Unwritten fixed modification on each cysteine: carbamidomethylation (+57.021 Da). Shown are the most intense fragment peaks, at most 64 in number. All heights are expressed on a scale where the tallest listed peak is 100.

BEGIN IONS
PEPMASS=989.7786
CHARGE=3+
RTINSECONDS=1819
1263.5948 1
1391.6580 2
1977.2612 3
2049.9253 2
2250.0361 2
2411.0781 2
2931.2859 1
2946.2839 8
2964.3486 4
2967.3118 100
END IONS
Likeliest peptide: LSENNCSLDDWEIGAGHLSSSAFNSEK
Est. probability: 0.60
Observed mass: 2966.314 Da
Marked peaks: 1263.59 [y12] | 1391.66 [y14] | 2049.93 [y19] | 2250.04 [y21] | 2967.31 [prec]

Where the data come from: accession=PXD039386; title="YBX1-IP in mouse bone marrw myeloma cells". In terms of species, the sample is from Mus musculus. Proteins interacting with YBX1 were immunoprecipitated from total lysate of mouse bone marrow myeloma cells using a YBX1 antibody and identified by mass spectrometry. The sample: material: bone marrow myeloma cells; treatment: immunoprecipitation with anti-YBX1 antibody; extract: YBX1 immunoprecipitate, in-gel trypsin digest. Digest: trypsin. Acquisition: CID on Q Exactive HF.